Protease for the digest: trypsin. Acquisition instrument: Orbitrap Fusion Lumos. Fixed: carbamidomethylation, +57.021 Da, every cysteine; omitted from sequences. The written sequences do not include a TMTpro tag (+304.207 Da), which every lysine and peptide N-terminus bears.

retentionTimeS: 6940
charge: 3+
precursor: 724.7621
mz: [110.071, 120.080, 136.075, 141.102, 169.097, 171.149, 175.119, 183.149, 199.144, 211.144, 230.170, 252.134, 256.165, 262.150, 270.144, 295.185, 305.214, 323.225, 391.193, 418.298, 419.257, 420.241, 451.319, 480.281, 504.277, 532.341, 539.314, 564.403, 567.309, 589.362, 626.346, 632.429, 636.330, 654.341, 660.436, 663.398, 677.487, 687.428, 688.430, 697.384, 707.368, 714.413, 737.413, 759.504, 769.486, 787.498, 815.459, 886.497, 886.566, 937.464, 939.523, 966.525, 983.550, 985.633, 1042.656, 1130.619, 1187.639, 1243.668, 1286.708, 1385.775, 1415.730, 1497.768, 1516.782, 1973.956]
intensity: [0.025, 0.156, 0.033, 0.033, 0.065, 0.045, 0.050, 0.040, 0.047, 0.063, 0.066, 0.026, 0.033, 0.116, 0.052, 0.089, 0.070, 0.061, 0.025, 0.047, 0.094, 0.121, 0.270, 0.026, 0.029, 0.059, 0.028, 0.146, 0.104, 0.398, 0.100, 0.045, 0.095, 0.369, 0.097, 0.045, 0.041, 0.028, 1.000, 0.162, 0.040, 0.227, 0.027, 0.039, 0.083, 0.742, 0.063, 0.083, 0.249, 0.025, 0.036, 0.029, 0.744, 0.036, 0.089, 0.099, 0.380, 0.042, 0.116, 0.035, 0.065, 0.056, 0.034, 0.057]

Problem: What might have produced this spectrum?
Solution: {"NIGVVVVGFPATPIIESR": "high"}

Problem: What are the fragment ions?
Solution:
175.12	y1
262.15	y2
391.19	y3
504.28	y4
714.41	y6
815.46	y7
886.50	y8
983.55	y9
1130.62	y10
1187.64	y11
1286.71	y12
1385.78	y13
419.26	b1
532.34	b2
589.36	b3
688.43	b4
787.50	b5
886.57	b6
985.63	b7
1042.66	b8
697.38	y6-NH3
966.53	y9-NH3
769.49	b5-H2O
660.44	a4
759.50	a5
141.10	internal PA-CO
169.10	internal PA
171.15	internal VV-CO
183.15	internal PI-CO
199.14	internal VV
211.14	internal PI
252.13	internal PAT-H2O
256.17	internal GVV
270.14	internal PAT
480.28	internal PATPI
120.08	imm F
305.21	whole tag

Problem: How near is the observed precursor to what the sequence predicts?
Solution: The error is +0.3 ppm relative to the theoretical m/z of 724.7619.

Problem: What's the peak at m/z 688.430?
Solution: The m/z 688.430 peak is b4, meaning the first 4 residues (NIGV), charge 1+.

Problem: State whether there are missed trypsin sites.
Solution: No missed sites.